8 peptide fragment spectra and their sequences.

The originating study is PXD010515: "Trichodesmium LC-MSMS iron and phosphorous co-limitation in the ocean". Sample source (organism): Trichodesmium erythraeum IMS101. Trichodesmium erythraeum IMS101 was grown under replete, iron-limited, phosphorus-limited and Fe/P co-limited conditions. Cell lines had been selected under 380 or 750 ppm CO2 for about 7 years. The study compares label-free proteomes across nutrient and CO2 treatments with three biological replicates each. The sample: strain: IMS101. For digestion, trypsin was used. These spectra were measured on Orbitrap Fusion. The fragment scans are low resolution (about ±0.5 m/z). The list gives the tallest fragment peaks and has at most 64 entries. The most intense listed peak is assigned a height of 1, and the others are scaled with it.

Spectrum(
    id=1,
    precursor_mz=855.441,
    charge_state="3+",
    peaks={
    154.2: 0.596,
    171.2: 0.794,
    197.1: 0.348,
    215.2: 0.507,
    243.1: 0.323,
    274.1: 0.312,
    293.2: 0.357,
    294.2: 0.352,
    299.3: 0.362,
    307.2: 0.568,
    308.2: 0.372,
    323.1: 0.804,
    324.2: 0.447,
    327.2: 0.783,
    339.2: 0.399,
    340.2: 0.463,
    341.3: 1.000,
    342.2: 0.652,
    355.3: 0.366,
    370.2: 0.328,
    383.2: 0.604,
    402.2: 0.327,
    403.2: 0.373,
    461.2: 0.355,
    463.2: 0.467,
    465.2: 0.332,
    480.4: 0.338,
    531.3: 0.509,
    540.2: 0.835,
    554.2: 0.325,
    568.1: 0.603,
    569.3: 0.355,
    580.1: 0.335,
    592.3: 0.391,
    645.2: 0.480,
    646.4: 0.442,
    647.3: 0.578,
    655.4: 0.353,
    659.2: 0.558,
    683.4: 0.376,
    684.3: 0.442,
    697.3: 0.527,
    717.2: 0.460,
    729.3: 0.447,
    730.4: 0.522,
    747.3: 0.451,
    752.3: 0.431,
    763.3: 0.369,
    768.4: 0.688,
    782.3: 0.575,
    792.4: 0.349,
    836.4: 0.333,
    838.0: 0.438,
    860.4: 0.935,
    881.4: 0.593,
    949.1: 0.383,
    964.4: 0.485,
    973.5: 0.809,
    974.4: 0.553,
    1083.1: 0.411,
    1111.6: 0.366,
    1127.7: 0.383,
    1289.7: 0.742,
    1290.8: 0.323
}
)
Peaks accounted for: b3 at 274.1 | y3 at 402.2 | b4-H2O at 403.2 | y4 at 531.3 | b6 at 697.3 | y6 at 747.3 | y13 2+ at 752.3 | y7 at 860.4 | b9 at 964.4 | y8 at 973.5 | y8 13C at 974.4
Plausible peptides:
1. SGEFEFLPGPVFANVLLTDEINR [0.90]
Calculated monoisotopic mass: 2563.2959 Da; Matched intensity: 18%

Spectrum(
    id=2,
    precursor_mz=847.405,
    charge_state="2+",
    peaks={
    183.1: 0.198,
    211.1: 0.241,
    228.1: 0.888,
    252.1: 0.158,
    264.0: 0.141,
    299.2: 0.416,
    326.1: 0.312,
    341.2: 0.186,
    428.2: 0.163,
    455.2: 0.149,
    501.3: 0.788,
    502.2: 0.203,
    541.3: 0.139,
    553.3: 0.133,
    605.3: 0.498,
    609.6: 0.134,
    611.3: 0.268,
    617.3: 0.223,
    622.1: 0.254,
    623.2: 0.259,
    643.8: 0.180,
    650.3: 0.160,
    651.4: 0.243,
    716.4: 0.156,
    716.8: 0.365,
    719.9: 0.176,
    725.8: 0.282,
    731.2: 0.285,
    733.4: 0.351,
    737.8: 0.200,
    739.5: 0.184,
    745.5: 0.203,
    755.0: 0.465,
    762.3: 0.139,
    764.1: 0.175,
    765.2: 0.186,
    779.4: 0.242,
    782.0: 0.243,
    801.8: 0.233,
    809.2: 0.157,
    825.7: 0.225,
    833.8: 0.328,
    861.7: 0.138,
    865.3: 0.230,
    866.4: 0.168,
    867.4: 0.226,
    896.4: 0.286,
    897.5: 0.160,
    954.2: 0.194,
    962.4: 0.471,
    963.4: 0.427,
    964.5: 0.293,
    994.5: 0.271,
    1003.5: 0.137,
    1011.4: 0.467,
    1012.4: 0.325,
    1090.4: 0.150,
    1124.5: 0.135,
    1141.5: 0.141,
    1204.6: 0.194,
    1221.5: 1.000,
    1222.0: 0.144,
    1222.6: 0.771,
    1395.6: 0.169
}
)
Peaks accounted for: b2-NH3 at 211.1 | b2 at 228.1 | b3 at 299.2 | b5-H2O at 455.2 | b6-NH3 at 553.3 | y5 at 605.3 | y10 2+ at 611.3 | y6-NH3 at 716.4 | y6 at 733.4 | y7 at 896.4 | y7 13C at 897.5 | y8 at 1011.4 | y8 13C at 1012.4 | y9 at 1124.5 | y10 at 1221.5 | y12 at 1395.6
Plausible peptides:
1. LNASSPIDYQSQENK [0.99]
Calculated monoisotopic mass: 1692.7955 Da; Matched intensity: 32%

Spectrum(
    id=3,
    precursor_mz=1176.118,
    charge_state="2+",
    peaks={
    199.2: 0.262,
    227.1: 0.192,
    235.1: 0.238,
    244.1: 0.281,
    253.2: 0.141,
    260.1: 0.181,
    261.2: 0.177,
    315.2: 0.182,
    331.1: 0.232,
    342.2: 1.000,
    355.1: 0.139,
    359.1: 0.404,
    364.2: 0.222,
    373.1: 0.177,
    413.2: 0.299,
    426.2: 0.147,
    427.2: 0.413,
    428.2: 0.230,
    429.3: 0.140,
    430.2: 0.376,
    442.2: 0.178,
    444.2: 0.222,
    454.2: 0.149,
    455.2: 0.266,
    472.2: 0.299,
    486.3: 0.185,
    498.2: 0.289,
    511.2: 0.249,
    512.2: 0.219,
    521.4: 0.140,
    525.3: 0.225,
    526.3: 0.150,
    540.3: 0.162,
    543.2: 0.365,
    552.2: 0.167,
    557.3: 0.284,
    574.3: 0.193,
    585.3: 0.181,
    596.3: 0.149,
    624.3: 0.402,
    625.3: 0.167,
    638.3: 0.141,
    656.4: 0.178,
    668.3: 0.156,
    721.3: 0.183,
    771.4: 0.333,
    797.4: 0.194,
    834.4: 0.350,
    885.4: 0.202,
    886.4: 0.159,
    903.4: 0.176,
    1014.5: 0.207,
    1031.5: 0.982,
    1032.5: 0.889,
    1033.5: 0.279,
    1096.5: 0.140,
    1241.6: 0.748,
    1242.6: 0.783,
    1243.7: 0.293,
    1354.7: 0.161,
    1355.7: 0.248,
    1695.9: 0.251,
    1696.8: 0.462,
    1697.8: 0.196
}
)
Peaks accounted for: a2 at 199.2 | b2 at 227.1 | y2-NH3 at 244.1 | b3 at 342.2 | b5 at 486.3 | y4 at 521.4 | a6 at 557.3 | b6 at 585.3 | b7-H2O at 638.3 | b7 at 656.4 | y5 at 668.3 | y6 at 797.4 | y8-NH3 at 1014.5 | y8 at 1031.5 | y10 at 1241.6 | y11 at 1354.7 | y14 at 1695.9
Plausible peptides:
1. LLDSGVAPEDIPLPHEFLFNK [0.99]
Calculated monoisotopic mass: 2350.2209 Da; Matched intensity: 31%

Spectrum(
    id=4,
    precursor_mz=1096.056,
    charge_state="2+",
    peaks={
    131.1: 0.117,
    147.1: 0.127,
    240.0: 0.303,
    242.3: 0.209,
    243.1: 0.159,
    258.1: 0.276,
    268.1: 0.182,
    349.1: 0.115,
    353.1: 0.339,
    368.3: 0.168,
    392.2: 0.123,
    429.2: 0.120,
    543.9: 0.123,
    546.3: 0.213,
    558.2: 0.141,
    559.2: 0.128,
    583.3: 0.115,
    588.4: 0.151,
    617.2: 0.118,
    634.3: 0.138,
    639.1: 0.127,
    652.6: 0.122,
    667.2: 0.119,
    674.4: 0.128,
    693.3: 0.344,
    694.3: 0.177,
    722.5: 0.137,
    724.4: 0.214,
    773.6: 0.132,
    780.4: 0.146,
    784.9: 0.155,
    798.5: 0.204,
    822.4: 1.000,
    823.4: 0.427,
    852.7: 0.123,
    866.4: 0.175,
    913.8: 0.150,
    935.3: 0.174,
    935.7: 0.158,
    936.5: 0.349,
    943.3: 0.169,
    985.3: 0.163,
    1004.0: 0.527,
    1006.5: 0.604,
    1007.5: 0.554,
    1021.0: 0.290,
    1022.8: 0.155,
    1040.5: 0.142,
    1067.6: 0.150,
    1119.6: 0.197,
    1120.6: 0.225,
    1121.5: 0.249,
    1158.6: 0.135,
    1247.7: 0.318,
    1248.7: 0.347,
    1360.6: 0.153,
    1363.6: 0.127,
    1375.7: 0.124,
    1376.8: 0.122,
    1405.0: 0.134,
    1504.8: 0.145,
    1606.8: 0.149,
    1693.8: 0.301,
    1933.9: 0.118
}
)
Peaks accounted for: b2-H2O at 240.0 | b2 at 258.1 | b3-H2O at 353.1 | a5 at 558.2 | y5 at 693.3 | y5 13C at 694.3 | b7-H2O at 798.5 | y6 at 822.4 | y6 13C at 823.4 | y7 at 935.3 | y8 at 1006.5 | y9 at 1119.6 | y10 at 1247.7 | y11 at 1375.7 | y11 13C at 1376.8 | y12 at 1504.8 | y16 at 1933.9
Plausible peptides:
1. EQLQSTEQQLAIEYQVQR [0.99]
Calculated monoisotopic mass: 2190.0917 Da; Matched intensity: 37%

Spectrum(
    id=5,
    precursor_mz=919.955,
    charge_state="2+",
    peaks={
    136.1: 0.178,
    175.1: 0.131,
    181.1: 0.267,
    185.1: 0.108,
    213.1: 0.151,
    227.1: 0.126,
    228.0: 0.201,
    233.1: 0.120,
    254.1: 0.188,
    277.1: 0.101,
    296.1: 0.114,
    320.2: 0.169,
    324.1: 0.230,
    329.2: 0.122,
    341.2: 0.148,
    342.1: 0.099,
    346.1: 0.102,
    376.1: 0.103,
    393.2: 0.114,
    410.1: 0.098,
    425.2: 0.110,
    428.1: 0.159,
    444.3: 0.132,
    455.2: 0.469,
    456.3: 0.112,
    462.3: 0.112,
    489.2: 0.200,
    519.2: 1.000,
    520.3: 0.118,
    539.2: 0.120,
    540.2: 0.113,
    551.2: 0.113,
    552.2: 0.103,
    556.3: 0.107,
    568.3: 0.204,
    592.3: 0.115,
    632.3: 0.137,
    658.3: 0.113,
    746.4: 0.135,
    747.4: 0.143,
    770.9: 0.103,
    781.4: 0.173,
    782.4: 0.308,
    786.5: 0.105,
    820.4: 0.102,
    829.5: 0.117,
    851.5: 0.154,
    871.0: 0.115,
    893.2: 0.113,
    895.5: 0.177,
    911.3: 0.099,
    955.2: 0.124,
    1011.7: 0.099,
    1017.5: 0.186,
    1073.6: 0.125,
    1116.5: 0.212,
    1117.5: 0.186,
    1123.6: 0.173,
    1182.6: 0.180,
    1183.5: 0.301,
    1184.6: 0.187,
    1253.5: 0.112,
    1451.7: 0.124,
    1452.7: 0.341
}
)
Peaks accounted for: a2 at 296.1 | b2 at 324.1 | b3-H2O at 393.2 | y4 at 519.2 | y4 13C at 520.3 | b4 at 539.2 | y5 at 632.3 | y7-NH3 or y14-H2O 2+ at 829.5
Plausible peptides:
1. YC(+57.02)SQIDILDVLPM(+15.99)QK [0.90]
Calculated monoisotopic mass: 1837.8954 Da; Matched intensity: 18%

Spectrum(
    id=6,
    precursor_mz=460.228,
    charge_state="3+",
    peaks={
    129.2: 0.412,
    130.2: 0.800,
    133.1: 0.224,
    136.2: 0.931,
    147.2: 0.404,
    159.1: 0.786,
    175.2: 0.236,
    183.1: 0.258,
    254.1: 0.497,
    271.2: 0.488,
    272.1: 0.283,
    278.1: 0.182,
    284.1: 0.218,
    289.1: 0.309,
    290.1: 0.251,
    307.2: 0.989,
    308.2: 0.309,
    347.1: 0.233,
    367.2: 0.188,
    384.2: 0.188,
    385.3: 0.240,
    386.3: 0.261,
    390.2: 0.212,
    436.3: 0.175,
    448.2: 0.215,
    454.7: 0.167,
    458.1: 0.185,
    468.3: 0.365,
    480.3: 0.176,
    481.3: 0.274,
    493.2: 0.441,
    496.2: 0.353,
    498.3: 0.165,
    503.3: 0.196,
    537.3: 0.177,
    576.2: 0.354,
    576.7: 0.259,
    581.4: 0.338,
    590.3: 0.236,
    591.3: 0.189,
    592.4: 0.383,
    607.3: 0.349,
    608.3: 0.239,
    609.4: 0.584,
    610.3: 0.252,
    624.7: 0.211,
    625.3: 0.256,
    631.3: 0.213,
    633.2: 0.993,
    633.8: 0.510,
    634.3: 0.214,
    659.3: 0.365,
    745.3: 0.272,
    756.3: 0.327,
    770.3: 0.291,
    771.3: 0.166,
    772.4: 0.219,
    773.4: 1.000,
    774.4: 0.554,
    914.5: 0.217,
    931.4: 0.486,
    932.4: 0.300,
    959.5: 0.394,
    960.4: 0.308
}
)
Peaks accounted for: y1-H2O at 129.2 | imm(Y) at 136.2 | y1 at 147.2 | imm(W) at 159.1 | y2-H2O at 289.1 | y2 at 307.2 | b3-NH3 at 367.2 | b3 at 384.2 | b4 at 481.3 | y3 at 493.2 | y7 2+ at 498.3 | y8 2+ at 576.2 | y4-NH3 at 590.3 | y4 at 607.3 | b5 at 609.4 | b5 13C at 610.3 | y9 2+ at 633.2 | y5 at 770.3 | y5 13C at 771.3 | b6 at 772.4
Plausible peptides:
1. LNRPQYNWC(+57.02)K [0.99]
Calculated monoisotopic mass: 1377.6612 Da; Matched intensity: 38%

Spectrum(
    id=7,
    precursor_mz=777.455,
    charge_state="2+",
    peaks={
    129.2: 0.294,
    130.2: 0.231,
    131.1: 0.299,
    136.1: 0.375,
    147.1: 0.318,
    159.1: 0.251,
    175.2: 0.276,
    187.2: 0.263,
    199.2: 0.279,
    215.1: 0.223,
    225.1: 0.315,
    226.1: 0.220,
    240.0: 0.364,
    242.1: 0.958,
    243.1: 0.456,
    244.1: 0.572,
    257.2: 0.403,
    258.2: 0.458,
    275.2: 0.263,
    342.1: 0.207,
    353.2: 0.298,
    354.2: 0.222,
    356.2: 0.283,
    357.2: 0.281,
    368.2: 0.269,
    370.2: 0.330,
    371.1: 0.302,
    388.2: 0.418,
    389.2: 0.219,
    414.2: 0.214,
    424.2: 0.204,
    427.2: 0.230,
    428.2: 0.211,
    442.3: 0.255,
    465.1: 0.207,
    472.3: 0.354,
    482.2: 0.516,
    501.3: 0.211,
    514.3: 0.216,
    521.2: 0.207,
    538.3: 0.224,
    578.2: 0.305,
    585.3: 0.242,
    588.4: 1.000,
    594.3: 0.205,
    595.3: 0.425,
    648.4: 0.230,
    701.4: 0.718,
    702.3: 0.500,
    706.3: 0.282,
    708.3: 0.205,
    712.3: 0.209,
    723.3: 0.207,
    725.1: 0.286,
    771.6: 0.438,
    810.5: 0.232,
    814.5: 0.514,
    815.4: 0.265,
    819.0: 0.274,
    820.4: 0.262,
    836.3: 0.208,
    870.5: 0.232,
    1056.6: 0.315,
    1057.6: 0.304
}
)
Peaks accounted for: y1 at 147.1 | b2-NH3 at 225.1 | b2 at 242.1 | y2-H2O at 257.2 | y2 at 275.2 | a3 at 342.1 | b3-NH3 at 353.2 | b3 at 370.2 | y3 at 388.2 | y8 2+ at 472.3 | y4 at 501.3 | y5 at 588.4 | b5-H2O at 594.3 | b5-NH3 at 595.3 | y6 at 701.4 | b6-NH3 at 723.3 | y7 at 814.5 | y7 13C at 815.4 | b7-NH3 at 836.3 | y9 at 1056.6
Plausible peptides:
1. LQQQNQILSILQK [0.99]
Calculated monoisotopic mass: 1552.8937 Da; Matched intensity: 39%

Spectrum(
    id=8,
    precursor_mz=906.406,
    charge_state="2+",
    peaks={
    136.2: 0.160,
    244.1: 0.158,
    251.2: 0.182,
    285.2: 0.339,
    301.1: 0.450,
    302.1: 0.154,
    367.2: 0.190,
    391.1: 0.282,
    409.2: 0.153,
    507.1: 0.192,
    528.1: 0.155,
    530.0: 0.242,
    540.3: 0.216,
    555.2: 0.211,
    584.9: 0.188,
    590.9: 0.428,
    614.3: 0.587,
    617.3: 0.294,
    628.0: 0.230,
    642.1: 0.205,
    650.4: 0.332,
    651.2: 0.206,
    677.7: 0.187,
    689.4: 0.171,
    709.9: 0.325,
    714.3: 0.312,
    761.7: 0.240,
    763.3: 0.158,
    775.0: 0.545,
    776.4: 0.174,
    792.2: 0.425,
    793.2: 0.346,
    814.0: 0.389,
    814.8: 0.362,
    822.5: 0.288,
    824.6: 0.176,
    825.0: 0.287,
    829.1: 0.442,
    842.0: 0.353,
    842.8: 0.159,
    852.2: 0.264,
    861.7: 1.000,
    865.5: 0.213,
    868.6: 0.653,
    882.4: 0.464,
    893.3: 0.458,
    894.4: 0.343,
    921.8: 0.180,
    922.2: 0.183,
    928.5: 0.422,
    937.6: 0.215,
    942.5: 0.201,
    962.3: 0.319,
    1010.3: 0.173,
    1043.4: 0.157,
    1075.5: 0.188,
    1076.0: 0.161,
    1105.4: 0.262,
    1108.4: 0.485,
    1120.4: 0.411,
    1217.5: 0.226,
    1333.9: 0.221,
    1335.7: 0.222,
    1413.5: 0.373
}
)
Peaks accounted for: imm(Y) at 136.2 | b2 or y2-H2O at 244.1 | b3 at 301.1 | y3 at 391.1 | y7 at 792.2 | y8 at 893.3 | y10 at 1120.4
Plausible peptides:
1. DQGVYENLTATNDESR [0.90]
Calculated monoisotopic mass: 1810.7969 Da; Matched intensity: 13%